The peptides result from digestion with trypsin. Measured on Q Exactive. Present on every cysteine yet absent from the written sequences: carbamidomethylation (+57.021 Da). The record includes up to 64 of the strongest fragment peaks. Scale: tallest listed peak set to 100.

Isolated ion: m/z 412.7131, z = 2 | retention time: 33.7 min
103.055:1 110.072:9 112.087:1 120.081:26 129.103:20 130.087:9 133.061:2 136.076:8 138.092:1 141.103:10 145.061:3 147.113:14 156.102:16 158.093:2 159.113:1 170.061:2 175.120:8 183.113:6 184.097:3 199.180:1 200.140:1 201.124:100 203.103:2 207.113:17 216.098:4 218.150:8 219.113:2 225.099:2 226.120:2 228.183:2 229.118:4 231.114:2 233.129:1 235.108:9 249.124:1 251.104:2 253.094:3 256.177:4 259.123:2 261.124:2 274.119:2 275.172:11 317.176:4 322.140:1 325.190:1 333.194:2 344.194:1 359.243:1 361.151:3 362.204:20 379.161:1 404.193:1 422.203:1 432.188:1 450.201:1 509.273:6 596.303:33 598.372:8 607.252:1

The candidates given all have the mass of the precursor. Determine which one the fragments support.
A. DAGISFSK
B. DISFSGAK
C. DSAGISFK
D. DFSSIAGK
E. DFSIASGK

Candidate B: DISFSGAK. Matched b and y ions: 1 for A, 7 for B, 1 for C, 2 for D and 2 for E.

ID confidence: very high
Matched peaks:
  147.113 y1
  218.150 y2
  275.172 y3
  362.204 y4
  509.273 y5
  596.303 y6
  229.118 b2
  129.103 y1-H2O
  130.087 y1-NH3
  200.140 y2-H2O
  344.194 y4-H2O
  201.124 a2
  145.061 int SG
  207.113 int SF-CO
  216.098 int SGA
  235.108 int SF
  322.140 int SFS
  379.161 int SFSG
  120.081 imm. F